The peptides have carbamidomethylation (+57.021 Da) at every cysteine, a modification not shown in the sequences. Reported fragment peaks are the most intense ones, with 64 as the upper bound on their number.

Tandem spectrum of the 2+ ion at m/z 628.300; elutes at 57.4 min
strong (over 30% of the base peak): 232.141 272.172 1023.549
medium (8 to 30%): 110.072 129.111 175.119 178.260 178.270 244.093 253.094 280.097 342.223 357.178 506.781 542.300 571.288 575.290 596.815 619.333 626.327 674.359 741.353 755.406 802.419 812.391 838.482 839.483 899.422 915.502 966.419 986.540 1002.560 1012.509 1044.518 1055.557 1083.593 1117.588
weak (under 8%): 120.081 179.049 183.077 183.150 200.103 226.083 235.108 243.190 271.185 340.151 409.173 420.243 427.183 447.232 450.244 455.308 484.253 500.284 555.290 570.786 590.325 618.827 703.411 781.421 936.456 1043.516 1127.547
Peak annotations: 175.119 [y1] | 272.172 [y2] | 484.253 [y4] | 555.290 [y5] | 626.327 [y6] | 741.353 [y7] | 812.391 [y8] | 899.422 [y9] | 1012.509 [y10] | 244.093 [b2] | 357.178 [b3] | 226.083 [b2-18] | 340.151 [b3-17] | 427.183 [b4-17] | 966.419 [b10-18]
Peptide call: QDLSADAAPDPR, confident, 99%
Mods: none; Intensity explained: 28%; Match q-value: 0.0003; Source protein: Probable transcriptional regulator protein, GntR family (RHE_CH01275, Q2KAQ6); Location: 71-82; Taxon: Rhizobium etli

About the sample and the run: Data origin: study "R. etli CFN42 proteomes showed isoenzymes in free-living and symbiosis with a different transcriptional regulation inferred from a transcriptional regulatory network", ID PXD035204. The sample analysed here came from Rhizobium etli CFN 42. Recorded for this sample: strain: CFN42; material: free-living cells; setting: free-living culture; time: 6 h growth; medium: minimal medium with ammonium chloride and succinate. Protein cleavage by trypsin. The measurements used LTQ as the mass spectrometer and HCD for fragmentation.